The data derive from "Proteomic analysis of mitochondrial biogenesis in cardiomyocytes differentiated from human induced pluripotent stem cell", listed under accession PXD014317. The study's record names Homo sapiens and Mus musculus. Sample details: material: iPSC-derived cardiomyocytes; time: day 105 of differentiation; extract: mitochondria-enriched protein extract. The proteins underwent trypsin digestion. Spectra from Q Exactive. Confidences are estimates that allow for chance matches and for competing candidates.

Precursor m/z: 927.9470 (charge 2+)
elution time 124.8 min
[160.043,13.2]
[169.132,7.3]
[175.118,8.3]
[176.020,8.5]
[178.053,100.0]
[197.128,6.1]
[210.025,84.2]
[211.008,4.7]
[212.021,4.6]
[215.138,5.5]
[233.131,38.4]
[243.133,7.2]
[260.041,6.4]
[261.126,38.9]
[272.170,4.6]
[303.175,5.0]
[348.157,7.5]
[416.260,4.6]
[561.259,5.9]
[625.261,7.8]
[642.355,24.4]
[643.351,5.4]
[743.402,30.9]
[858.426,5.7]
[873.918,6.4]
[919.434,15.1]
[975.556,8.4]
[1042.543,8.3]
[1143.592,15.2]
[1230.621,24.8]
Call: M[Oxidation]LSNYSTIADTPEIQR
How sure: 0.99
Modified residues: oxidation on M1 | Chemical formula: C78H127N21O29S | Monoisotopic mass: 1853.8829 Da | Precursor error: -1.9 ppm | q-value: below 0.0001 | Protein: Nebulette (NEBL, O76041) | Protein's organism: Homo sapiens | Observed mass: 1853.879 Da
Peak annotations:
m/z 175.118: y_1+
m/z 197.128: b_2-CH4SO+
m/z 215.138: internal TI
m/z 233.131: a_2+
m/z 243.133: internal EI
m/z 261.126: b_2+
m/z 303.175: y_2+
m/z 348.157: b_3+
m/z 416.260: y_3+
m/z 625.261: b_5+
m/z 642.355: y_5+
m/z 743.402: y_6+
m/z 858.426: y_7+
m/z 919.434: precursor-NH3++
m/z 1042.543: y_9+
m/z 1143.592: y_10+
m/z 1230.621: y_11+